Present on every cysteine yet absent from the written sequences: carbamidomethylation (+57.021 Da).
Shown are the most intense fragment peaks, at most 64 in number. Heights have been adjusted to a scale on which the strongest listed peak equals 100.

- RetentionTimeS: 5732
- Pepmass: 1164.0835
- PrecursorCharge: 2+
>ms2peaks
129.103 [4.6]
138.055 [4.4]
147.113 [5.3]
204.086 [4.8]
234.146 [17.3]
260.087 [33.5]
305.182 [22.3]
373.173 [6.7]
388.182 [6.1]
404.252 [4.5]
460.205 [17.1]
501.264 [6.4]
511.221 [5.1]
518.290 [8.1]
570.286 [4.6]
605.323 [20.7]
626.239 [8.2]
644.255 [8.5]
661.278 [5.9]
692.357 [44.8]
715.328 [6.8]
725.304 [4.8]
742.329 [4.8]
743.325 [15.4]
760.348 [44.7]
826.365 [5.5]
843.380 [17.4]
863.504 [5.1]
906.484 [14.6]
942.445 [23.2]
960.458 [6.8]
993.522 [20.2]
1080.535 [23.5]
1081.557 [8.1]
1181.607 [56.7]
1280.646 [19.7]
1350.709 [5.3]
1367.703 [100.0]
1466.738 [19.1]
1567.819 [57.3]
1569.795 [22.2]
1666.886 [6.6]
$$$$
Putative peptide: SGDLSSNVTVSVTSSTISSNVASK
Estimated confidence: high, 99%
Mods: none
Monoisotopic mass: 2326.1500 Da
Mass error: +1.1 ppm
Intensity explained: 86%
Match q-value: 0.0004
Source protein: Keratin, type II cytoskeletal 2 epidermal (KRT2, P35908)
Location: 492-515
Organism: Homo sapiens
Observed mass: 2326.152 Da
Peptide ends: one end was not made by the enzyme
Order not fixed by the main ion series: S1-D3, S6-N7, T9-V10, T16-I17
Peak annotations:
y1-H2O	129.103
y1	147.113
y2	234.146
b3	260.087
y3	305.182
b4	373.173
internal-SSNV	388.182
y4	404.252
b5	460.205
y5-NH3	501.264
y5	518.290
y6	605.323
b7-NH3	644.255
b7	661.278
y7	692.357
b8-H2O	742.329
b8-NH3	743.325
b8	760.348
b9-H2O	843.380
y9	906.484
b10-H2O	942.445
b10	960.458
y10	993.522
y11	1080.535
y12	1181.607
y13	1280.646
y14	1367.703
y16	1567.819
y17	1666.886

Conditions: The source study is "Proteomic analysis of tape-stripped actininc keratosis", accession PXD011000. The origin of the sample is Homo sapiens. Conditions of this sample: material: skin stratum corneum (tape strip); clinical group: actinic keratosis lesion. Peptides were produced with trypsin as the protease. Peptides were fragmented with HCD and the spectra were recorded on Q Exactive.